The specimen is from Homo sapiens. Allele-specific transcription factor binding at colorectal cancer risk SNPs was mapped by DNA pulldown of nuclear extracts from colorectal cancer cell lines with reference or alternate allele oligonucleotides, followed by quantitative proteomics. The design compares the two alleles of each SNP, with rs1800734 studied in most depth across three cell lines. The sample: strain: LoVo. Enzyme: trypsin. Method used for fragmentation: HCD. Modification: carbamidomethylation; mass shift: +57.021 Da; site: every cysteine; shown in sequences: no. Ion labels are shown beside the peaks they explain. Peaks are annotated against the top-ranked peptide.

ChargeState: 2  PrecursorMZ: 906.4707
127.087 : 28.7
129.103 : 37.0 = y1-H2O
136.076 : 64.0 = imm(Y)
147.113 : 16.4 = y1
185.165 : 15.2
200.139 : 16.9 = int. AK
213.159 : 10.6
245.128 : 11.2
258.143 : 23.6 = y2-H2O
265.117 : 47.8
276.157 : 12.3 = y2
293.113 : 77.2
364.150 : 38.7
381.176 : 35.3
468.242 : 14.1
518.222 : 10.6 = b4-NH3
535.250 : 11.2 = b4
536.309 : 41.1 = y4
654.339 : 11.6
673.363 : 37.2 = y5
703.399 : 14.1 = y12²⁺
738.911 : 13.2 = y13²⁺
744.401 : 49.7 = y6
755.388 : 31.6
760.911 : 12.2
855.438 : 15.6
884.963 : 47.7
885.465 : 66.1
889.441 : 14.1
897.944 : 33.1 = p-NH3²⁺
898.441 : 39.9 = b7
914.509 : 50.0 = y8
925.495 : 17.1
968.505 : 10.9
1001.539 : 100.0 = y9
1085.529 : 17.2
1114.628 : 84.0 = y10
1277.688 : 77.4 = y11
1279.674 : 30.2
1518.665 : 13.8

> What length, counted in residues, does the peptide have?
15 residues in total.

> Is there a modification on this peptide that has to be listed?
Yes, specifically carbamylation on the N-terminus.

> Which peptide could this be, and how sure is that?
[+43.0058]-YEAKYLSGIAHFLEK (confidence 98%)

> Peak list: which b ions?
b4 and b7.

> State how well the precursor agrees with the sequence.
Calculation gives m/z 906.4700, hence an error of +0.8 ppm.

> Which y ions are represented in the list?
y1, y2, y4, y5, y6, y8, y9, y10, y11, y12 and y13.